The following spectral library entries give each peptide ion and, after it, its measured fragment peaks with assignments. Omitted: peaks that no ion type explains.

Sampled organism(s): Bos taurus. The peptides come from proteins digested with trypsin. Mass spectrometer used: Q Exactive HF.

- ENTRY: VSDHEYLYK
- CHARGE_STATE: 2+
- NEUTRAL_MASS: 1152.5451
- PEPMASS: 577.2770
84.081 → 539 imm. K-NH3
86.097 → 744 imm. L/I
102.055 → 73 imm. E
110.071 → 280 imm. H
129.102 → 850 y1-H2O
130.086 → 467 y1-NH3
136.076 → 828 imm. Y
147.113 → 999 y1
159.112 → 194 a2
187.107 → 160 b2
292.161 → 113 y2-H2O
310.176 → 412 y2
426.716 → 441 y6++
484.227 → 157 y7++
518.741 → 137 y8-H2O++
527.746 → 703 y8++
568.239 → 108 b5
568.775 → 101 parent-NH3++
586.316 → 147 y4
715.360 → 101 y5
731.296 → 220 b6
844.379 → 247 b7
852.417 → 154 y6
1054.470 → 140 y8
Match confidence: 0.99

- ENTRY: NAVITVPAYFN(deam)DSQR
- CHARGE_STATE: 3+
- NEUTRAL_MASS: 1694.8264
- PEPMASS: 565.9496
120.081 → 999 imm. F
136.076 → 843 imm. Y
141.102 → 176 internal-PA-CO
158.092 → 239 a2
169.097 → 399 internal-PA
175.119 → 328 y1
186.087 → 245 b2
187.144 → 123 internal-IT-CO
213.160 → 169 internal-VI
215.138 → 182 internal-IT
285.155 → 463 b3
296.195 → 121 internal-VIT-H2O
314.208 → 188 internal-VIT
390.208 → 329 y3
481.275 → 179 b5-H2O
505.234 → 355 y4
549.744 → 268 y9++
580.343 → 306 b6-H2O
620.257 → 497 y5
767.333 → 651 y6
930.387 → 510 y7
1001.422 → 231 y8
1098.482 → 371 y9
Match confidence: 0.99